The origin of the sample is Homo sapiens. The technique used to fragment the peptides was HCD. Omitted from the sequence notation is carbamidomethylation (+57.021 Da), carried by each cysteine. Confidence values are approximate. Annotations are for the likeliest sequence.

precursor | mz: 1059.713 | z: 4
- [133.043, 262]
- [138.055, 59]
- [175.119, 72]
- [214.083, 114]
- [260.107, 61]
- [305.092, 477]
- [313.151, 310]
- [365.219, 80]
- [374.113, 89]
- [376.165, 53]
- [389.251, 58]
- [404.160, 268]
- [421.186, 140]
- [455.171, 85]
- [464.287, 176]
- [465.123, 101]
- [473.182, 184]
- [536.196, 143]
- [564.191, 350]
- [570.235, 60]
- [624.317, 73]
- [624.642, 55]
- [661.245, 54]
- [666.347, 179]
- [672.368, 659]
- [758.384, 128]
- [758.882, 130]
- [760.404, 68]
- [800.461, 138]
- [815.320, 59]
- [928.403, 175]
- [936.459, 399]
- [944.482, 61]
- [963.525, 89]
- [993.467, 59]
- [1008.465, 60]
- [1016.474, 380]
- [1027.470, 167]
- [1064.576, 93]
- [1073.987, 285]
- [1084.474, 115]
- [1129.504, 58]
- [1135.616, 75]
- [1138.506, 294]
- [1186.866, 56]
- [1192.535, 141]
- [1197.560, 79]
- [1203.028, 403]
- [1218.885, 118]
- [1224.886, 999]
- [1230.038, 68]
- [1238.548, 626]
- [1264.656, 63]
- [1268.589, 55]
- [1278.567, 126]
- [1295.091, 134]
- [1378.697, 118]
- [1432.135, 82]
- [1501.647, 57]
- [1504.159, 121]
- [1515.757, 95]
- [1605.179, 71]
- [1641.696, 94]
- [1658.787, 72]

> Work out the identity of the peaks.
y1 +R (175.119), y3 +TI (389.251), y6 +PGE (672.368), y7 +K (800.461), y8 +Y (963.525), y9 +T (1064.576), y10 +A (1135.616), y11 +E (1264.656), y12 +N (1378.697), y13 +H (1515.757), y13++ (758.384), y16++ +PCV (936.459), y16+++ (624.642), y17++ +C (1016.474), y18++ +D (1073.987), y19++ +E (1138.506), y20++ +E (1203.028), y21++ +A (1238.548), y22++ +I (1295.091), y25++ +GGC (1432.135), y27++ +GS (1504.159), y29++ +SD (1605.179), y33+++ (1192.535), y34+++ +P (1224.886), b3 +SGC (305.092), b4 +V (404.160), b5 +C (564.191), b6 +P (661.245), b8 +PG (815.320), b9 +L (928.403), b10 +V (1027.470), y11-NH3++ (624.317), y19-H2O++ (1129.504), y21-NH3++ (1230.038), a4 (376.165), a5 (536.196), int(CV) (260.107), int(PPGL) (365.219), int(PPGLV) (464.287), C(cam) immonium (133.043), y13++ 13C (758.882)

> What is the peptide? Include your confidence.
SGCVCPPGLVSDGSGGCIAEEDCPCVHNEATYKPGETIR, probability 99%

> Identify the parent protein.
Mucin-5B (MUC5B, Q9HC84), residues 833 to 871.